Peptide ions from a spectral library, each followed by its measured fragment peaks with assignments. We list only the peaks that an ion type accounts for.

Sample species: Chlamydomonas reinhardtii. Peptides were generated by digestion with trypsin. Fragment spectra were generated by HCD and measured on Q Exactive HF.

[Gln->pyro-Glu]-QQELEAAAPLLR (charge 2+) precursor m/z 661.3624
158.092 13 y1-NH3
175.119 83 y1
240.097 78 b2
288.202 13 y2
341.143 12 a3
352.110 15 b3-NH3
369.139 91 b3
454.229 12 a4
482.222 26 b4
498.338 52 y4
569.378 37 y5
611.267 12 b5
640.414 71 y6
711.450 100 y7
822.473 11 y8-H2O
840.495 98 y8
Estimated confidence: 99%